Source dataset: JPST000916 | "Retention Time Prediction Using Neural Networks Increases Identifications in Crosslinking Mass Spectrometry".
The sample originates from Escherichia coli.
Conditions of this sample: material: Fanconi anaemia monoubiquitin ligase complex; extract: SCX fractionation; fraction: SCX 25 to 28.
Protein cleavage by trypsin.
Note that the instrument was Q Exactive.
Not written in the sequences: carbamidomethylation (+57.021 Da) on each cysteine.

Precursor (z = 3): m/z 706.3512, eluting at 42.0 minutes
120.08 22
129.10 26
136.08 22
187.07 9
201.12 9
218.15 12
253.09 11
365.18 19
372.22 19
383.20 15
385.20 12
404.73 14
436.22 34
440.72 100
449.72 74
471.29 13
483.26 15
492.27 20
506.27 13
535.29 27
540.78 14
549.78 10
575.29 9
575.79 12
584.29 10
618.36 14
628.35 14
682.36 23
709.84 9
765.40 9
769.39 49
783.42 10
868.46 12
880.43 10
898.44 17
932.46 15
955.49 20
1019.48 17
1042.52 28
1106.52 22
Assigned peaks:
218.15	y(2) +AK
365.18	y(3) +M[Oxidation]
436.22	y(4) +A
535.29	y(5) +V
682.36	y(6) +F
769.39	y(7) +S
385.20	y(7)^2
932.46	y(8) +Y
1019.48	y(9) +S
1106.52	y(10) +S
187.07	b(2) +EG
783.42	b(7)
898.44	b(8) +D
449.72	b(8)^2
506.27	b(9)^2 +I
549.78	b(10)^2 +S
129.10	y(1)-H2O
201.12	y(2)-NH3
372.22	y(4)-CH4SO
471.29	y(5)-CH4SO
618.36	y(6)-CH4SO
868.46	y(8)-CH4SO
955.49	y(9)-CH4SO
1042.52	y(10)-CH4SO
628.35	b(6)-H2O
765.40	b(7)-H2O
383.20	b(7)-H2O^2
880.43	b(8)-H2O
440.72	b(8)-H2O^2
540.78	b(10)-H2O^2
584.29	b(11)-H2O^2
253.09	int(HD)
120.08	F immonium
136.08	Y immonium
Potential peptides:
  EGFKIAHDISSYSFVAM[Oxidation]AK 0.99
Mass error: +0.9 ppm
Source protein: Enoyl-[acyl-carrier-protein] reductase [NADH] FabI (fabI, P0AEK5)
Position in protein: 111-129
Neutral mass: 2116.032 Da